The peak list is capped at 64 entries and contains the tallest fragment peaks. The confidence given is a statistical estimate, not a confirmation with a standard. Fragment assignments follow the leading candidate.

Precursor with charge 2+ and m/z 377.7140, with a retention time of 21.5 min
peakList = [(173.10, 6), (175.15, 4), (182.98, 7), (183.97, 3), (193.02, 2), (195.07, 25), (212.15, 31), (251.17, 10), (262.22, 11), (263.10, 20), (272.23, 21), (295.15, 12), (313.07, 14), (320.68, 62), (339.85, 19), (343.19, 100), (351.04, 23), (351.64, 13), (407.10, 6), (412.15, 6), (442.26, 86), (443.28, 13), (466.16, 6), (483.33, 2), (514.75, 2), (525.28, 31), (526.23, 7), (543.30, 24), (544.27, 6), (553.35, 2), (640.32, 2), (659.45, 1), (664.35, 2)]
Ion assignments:
y1: 175.15
y2: 272.23
y3: 343.19
y4: 442.26
y5: 543.30
y6++: 320.68
b2: 212.15
b3: 313.07
b4: 412.15
b5: 483.33
y5-H2O++: 263.10
b2-NH3: 195.07
b3-H2O: 295.15
b5-NH3: 466.16
y4 13C: 443.28
y5 13C: 544.27
Top hit: NPTVAPR (99%)
Monoisotopic mass: 753.4133 Da
Mass error: +0.1 ppm
Matched intensity: 75%
Bonds covered: 6 of 6
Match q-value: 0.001
Source protein: Calpain-15 (CAPN15, O75808)
Observed mass: 753.413 Da
Order not shown by the fragments: none

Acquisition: This sample is of Homo sapiens origin. Recorded for this sample: material: gel band from GST pull-down; extract: in-gel tryptic digest of silver-stained SDS-PAGE band. Digested with trypsin. Recorded with CID fragmentation (instrument: LTQ FT Ultra). MS2 resolution: low (0.5 m/z tolerance).